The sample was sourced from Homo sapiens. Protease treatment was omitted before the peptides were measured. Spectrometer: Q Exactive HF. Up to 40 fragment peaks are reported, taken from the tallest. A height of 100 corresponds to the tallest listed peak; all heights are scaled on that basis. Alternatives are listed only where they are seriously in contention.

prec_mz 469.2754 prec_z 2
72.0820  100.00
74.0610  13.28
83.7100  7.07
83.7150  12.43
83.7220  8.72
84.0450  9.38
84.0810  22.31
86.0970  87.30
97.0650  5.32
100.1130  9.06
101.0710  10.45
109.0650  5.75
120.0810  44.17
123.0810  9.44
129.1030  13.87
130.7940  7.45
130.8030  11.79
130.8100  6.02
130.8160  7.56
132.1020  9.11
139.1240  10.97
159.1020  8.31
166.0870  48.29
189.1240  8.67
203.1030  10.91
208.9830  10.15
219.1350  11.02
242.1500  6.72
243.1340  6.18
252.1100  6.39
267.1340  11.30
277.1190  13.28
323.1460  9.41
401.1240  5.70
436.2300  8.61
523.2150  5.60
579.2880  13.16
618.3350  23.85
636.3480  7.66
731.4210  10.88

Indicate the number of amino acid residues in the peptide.
9 residues long.

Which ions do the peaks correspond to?
ion	m/z
y2 +VA	189.1240
b2 +NH	252.1100
b3 +A	323.1460
b4 +L	436.2300
b6 +VT	636.3480
b6-H2O	618.3350
b7-H2O	731.4210
imm(V)	72.0820
imm(T)	74.0610
imm(L/I)	86.0970

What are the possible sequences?
NHALVTLVA
Posterior probability: 0.98

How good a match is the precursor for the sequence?
By calculation the m/z is 469.2769, which means an error of -3.2 ppm.